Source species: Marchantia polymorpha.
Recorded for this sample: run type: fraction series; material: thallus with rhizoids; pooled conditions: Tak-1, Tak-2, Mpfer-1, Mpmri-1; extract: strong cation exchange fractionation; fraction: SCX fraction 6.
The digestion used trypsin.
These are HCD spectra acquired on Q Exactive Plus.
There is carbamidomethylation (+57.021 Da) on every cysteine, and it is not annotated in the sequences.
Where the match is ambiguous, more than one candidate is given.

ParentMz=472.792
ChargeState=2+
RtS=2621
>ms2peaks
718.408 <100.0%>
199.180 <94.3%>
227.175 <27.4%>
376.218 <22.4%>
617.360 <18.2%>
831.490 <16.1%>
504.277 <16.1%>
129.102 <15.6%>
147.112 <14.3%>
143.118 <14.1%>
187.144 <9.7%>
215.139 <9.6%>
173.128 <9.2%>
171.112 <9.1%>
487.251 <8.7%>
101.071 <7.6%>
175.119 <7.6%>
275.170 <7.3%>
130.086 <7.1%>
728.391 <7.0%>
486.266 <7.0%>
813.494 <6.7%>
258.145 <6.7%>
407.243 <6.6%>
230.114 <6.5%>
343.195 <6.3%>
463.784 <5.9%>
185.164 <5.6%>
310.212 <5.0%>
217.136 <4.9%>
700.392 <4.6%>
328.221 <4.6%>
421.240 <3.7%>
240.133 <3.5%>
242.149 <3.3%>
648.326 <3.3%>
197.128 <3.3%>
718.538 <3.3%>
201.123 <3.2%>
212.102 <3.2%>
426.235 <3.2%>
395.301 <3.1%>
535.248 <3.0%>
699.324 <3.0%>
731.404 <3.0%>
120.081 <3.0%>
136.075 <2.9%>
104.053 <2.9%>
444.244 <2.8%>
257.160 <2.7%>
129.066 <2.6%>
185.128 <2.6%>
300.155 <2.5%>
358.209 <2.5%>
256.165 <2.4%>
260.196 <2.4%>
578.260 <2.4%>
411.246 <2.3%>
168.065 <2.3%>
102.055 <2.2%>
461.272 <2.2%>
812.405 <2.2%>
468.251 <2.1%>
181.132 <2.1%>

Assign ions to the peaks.
101.071 imm. Q | 129.102 y1-H2O | 130.086 y1-NH3 | 147.112 y1 | 187.144 LT-CO internal | 197.128 LT-H2O internal | 199.180 a2 | 212.102 QT-H2O internal | 215.139 LT internal | 227.175 b2 | 230.114 QT internal | 242.149 LQ internal | 257.160 y2-H2O | 258.145 y2-NH3 | 275.170 y2 | 310.212 b3-H2O | 328.221 b3 | 343.195 TLQ internal | 358.209 y3-H2O | 376.218 y3 | 407.243 y7-H2O++ | 444.244 TLQT internal | 463.784 p-H2O++ | 486.266 y4-H2O | 487.251 y4-NH3 | 504.277 y4 | 617.360 y5 | 700.392 y6-H2O | 718.408 y6 | 831.490 y7

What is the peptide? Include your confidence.
LLTLQTQK (prob. 99%)

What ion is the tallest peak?
The peak at m/z 718.408 is y6: the last 6 residues (TLQTQK), charge 1+.